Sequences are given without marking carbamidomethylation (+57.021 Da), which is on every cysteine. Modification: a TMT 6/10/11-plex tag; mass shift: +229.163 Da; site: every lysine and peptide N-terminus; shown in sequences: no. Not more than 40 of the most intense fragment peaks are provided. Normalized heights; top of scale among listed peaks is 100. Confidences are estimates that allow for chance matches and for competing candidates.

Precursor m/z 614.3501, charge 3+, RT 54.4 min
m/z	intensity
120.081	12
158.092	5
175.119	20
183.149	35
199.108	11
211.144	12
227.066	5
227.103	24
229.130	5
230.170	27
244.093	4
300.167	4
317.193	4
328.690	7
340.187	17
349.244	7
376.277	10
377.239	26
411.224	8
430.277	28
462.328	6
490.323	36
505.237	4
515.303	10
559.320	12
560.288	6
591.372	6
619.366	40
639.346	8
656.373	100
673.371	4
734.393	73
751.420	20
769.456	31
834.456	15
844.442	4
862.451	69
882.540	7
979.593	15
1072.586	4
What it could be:
#1 FLEDQPIIPELAAR | almost certain, 99%
Chemical formula: C82[13C]4H138N19[15N]O24; Error: -0.7 ppm; Matched intensity: 92%; Bonds covered: 12 of 13
Identified fragments:
| m/z | ion |
|---|---|
| 175.119 | y1 |
| 317.193 | y3 |
| 430.277 | y4 |
| 559.320 | y5 |
| 656.373 | y6 |
| 328.690 | y6²⁺ |
| 769.456 | y7 |
| 882.540 | y8 |
| 979.593 | y9 |
| 377.239 | b1 |
| 490.323 | b2 |
| 619.366 | b3 |
| 734.393 | b4 |
| 862.451 | b5 |
| 1072.586 | b7 |
| 158.092 | y1-NH3 |
| 229.130 | y2-NH3 |
| 300.167 | y3-NH3 |
| 639.346 | y6-NH3 |
| 844.442 | b5-H2O |
| 349.244 | a1 |
| 462.328 | a2 |
| 591.372 | a3 |
| 834.456 | a5 |
| 183.149 | int(PI-CO) |
| 199.108 | int(PE-CO) |
| 211.144 | int(PI) |
| 227.103 | int(PE) |
| 244.093 | int(DQ) |
| 340.187 | int(IPE) |
| 411.224 | int(PELA) |
| 120.081 | immonium F |
| 230.170 | tag ion |

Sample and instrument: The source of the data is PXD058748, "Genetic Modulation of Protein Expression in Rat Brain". The sample under study is from Rattus norvegicus. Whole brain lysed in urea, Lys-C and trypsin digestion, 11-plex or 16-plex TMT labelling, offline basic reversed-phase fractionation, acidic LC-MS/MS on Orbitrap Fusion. Experimental condition: material: whole brain. Protease for the digest: trypsin. Instrument: Orbitrap Fusion, HCD.